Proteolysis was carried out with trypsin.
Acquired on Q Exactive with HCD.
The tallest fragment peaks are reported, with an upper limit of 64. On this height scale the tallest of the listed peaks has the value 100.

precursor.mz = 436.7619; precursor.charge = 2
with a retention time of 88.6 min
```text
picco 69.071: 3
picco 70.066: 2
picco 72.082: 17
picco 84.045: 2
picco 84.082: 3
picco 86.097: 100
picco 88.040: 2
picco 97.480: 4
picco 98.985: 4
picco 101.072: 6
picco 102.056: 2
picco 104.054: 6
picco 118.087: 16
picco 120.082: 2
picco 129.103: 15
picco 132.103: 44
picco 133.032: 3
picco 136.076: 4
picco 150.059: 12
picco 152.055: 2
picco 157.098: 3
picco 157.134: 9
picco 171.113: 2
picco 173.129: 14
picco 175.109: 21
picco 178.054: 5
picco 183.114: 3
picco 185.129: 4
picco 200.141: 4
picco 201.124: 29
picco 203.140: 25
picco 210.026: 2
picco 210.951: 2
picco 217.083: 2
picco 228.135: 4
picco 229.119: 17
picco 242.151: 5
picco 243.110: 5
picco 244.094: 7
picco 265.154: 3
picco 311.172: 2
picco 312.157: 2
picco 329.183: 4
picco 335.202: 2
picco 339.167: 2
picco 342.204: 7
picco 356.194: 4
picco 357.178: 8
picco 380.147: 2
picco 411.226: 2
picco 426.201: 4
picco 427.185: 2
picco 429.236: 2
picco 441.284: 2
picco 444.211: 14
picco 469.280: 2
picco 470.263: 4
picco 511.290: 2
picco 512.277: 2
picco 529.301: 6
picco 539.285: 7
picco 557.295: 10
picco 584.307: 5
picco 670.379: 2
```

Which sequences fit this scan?
SLQDIIAI
Match confidence: very high
Runners-up: n/a

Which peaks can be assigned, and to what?
86.097 Imm-L/I, 132.103 y1+, 201.124 b2+, 203.140 y2+, 229.119 internal-DI, 444.211 b4+, 173.129 a2+, 557.295 b5+, 357.178 internal-LQD, 244.094 internal-QD, 342.204 internal-DII, 539.285 b5-H2O+, 101.072 Imm-Q, 529.301 a5+, 242.151 internal-LQ, 470.263 internal-LQDI, 185.129 y2-H2O+, 329.183 b3+, 426.201 b4-H2O+, 183.114 b2-H2O+, 84.045 Imm-Q-NH3, 88.040 Imm-D, 427.185 b4-NH3+, 311.172 b3-H2O+, 312.157 b3-NH3+, 670.379 b6+